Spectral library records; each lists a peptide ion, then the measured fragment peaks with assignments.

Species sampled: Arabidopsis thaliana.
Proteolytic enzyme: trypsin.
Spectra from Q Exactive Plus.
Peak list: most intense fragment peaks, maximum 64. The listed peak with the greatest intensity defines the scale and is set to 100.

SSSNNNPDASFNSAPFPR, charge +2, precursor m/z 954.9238
175.118:10 (y(1))
202.079:6
272.172:7 (y(2))
272.325:5
301.198:5
413.142:6
473.163:6 (b(5)-NH3)
516.294:36 (y(4))
552.170:11
570.175:10
587.208:8 (b(6)-NH3)
587.329:11 (y(5))
604.232:11 (b(6))
674.361:7 (y(6))
788.397:8 (y(7))
822.396:7
856.500:21
872.420:9
911.414:7 (y(17)^2)
935.476:14 (y(8))
1022.502:16 (y(9))
1093.537:17 (y(10))
1119.049:7
1208.566:14 (y(11))
1305.622:100 (y(12))
1323.586:7
1419.639:10
1423.656:9
Probability correct: 0.99

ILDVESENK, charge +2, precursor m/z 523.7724
74.061:2
84.045:2 (imm. E-H2O)
84.081:6 (imm. K-NH3)
86.097:100 (imm. L/I)
101.071:4
110.072:6
120.081:4
129.102:12 (y(1)-H2O)
130.086:3 (y(1)-NH3)
136.076:3
141.102:2
147.113:5 (y(1))
157.098:4
157.134:2
169.097:3
173.128:3
175.119:6
183.113:6
185.092:4
185.165:4
187.108:4 (internal-DV-CO)
195.088:4
199.181:34 (a(2))
201.123:5 (internal-LD-CO)
215.103:3 (internal-DV)
226.119:2
227.175:11 (b(2))
229.116:3 (internal-LD)
238.118:5
244.130:2 (y(2)-NH3)
246.157:3
253.092:3
257.126:2
261.156:7 (y(2))
270.144:3
310.115:10
311.118:11
342.203:5 (b(3))
344.147:3 (internal-DVE)
348.132:3
370.709:3
376.127:2
379.712:9
410.185:4
414.225:2
472.289:2
473.292:3
477.234:6 (y(4))
489.278:3
495.202:3
514.271:2
590.325:10
606.273:6 (y(5))
660.336:3
661.363:7
705.344:7 (y(6))
758.416:10
791.374:3
803.359:2
804.397:2
820.368:27 (y(7))
845.449:5
932.482:5
933.456:11 (y(8))
Probability correct: 0.99

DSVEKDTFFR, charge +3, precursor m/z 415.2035
86.097:97
88.040:37 (a(1))
91.058:11
97.524:7
102.055:38 (imm. E)
103.039:10
110.072:13
115.050:11
117.066:7
120.081:100 (imm. F)
129.102:97
130.050:34
130.065:9
130.086:8
136.075:8
143.118:8
147.113:16
156.076:8
157.061:15
157.133:11
159.092:9
159.113:38
169.097:8
171.113:15
175.071:85 (a(2))
175.119:37 (y(1))
184.071:8
185.128:51
185.164:41
187.108:12
201.123:28
203.066:29 (b(2))
207.112:35
213.160:20
215.140:7
229.118:11
231.170:30
239.175:7
240.134:31
248.161:10
284.197:15
322.187:61 (y(2))
344.975:40
355.159:9
398.202:74
398.249:8
407.216:15 (y(6)^2)
453.728:7
462.731:28 (y(7)-H2O^2)
469.254:40 (y(3))
471.737:10 (y(7)^2)
488.315:16
521.271:8 (y(8)^2)
521.769:10 (y(8)^2 iso1)
555.781:8 (y(9)-H2O^2)
570.302:43 (y(4))
595.343:12
617.360:40
667.318:13 (y(5)-H2O)
685.329:79 (y(5))
702.386:9
730.447:10
813.426:30 (y(6))
942.464:15 (y(7))
Probability correct: 0.99

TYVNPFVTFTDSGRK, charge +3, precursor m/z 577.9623
120.081:51 (imm. F)
129.102:37 (y(1)-H2O)
130.065:8
130.086:10 (y(1)-NH3)
136.076:59 (imm. Y)
147.113:14 (y(1))
155.081:13
157.133:11
165.054:9
171.113:9
173.128:100
175.119:27
182.081:12
183.149:15
200.139:13
201.086:15
201.123:36
204.134:19
211.144:17
212.103:39
214.118:10
215.139:13
217.097:9
217.135:21
228.133:10
229.118:9
233.164:13
237.123:87 (a(2))
245.128:16
265.117:26 (b(2))
268.165:11
325.187:33
332.192:12
334.139:12
344.197:9 (internal-PFV)
352.149:16
356.068:9
360.158:11
387.270:9
410.276:11
438.272:13
447.267:12 (y(4))
449.240:10 (internal-VTFT)
502.297:13
521.309:57
603.348:31
627.828:17 (y(11)^2)
663.343:16 (y(6))
716.430:31
717.432:51
789.381:19
810.411:14 (y(7))
830.521:27
860.423:29
894.466:15
911.453:31 (y(8))
943.548:9
944.558:42
973.496:23
1010.526:15 (y(9))
1041.612:12
1088.541:24
1201.610:9
1254.633:8
Probability correct: 0.99

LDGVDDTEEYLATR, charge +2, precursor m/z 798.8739
110.071:6
120.081:8
129.102:34 (internal-GV-CO)
130.065:5
130.086:4
136.075:18 (imm. Y)
147.112:6
157.097:6 (internal-GV)
159.091:7
173.055:4 (internal-DG)
175.120:12 (y(1))
183.113:8
185.164:4
200.103:4
201.086:4
201.123:13 (a(2))
207.111:4
213.159:4
218.113:10
229.118:24 (b(2))
235.107:11
240.135:5
242.149:8
244.129:6
249.159:12 (internal-YL-CO)
272.124:9 (internal-DGV)
276.166:11 (y(2))
277.153:5 (internal-YL)
286.139:47 (b(3))
304.127:6
322.139:7
331.197:6
339.202:21
347.203:24 (y(3))
348.192:9 (internal-YLA)
357.213:24 (a(4))
385.207:6 (b(4))
387.150:6 (internal-DGVD)
401.166:5
419.227:7
423.200:5
441.212:6
451.196:8
460.286:12 (y(4))
511.255:4
554.297:8
560.273:4
564.281:5
582.289:8
623.351:19 (y(5))
710.351:4
752.393:25 (y(6))
780.408:8
862.453:4
881.438:29 (y(7))
903.491:14
982.483:34 (y(8))
1097.511:30 (y(9))
1194.529:9 (y(10)-H2O)
1212.537:100 (y(10))
1311.616:10 (y(11))
1319.605:6
1368.629:19 (y(12))
1483.664:10 (y(13))
Probability correct: 0.99

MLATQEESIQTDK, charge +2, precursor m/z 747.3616
104.053:12 (imm. M)
129.102:13 (y(1)-H2O)
130.086:4 (y(1)-NH3)
136.075:5
143.117:3
145.097:10 (internal-AT-CO)
147.113:8 (y(1))
155.081:4 (internal-AT-H2O)
172.116:16
173.092:6 (internal-AT)
175.118:5
185.128:3 (internal-LA)
212.102:3 (internal-TQ-H2O)
217.137:100 (a(2))
226.119:4
230.114:9 (internal-TQ)
244.166:11
245.131:54 (b(2))
255.144:3
262.139:5 (y(2))
272.171:14
283.140:6
314.101:4
316.169:22 (b(3))
332.110:3
341.218:3
348.158:4
363.185:18 (y(3))
369.146:3
391.195:4
399.205:4 (b(4)-H2O)
417.216:3 (b(4))
473.234:6 (y(4)-H2O)
474.222:5 (y(4)-NH3)
491.245:18 (y(4))
527.261:4 (b(5)-H2O)
530.253:3 (y(9)-H2O^2)
530.750:4 (y(9)-H2O^2 iso1)
572.262:3
604.330:7 (y(5))
616.295:5 (y(11)-H2O^2)
616.789:3 (y(11)-NH3^2)
632.352:6
672.839:4 (y(12)-H2O^2)
674.320:3 (b(6))
682.384:4
691.361:19 (y(6))
700.359:4
729.348:4
738.344:5
820.405:21 (y(7))
924.450:3
931.428:6 (y(8)-H2O)
949.445:33 (y(8))
1030.468:3
1059.489:5 (y(9)-H2O)
1060.485:17 (y(9)-NH3)
1064.035:3
1077.499:15 (y(9))
1161.524:5 (y(10)-NH3)
1178.550:29 (y(10))
1231.571:4 (y(11)-H2O)
1232.566:6 (y(11)-H2O iso1)
1249.588:43 (y(11))
Probability correct: 0.99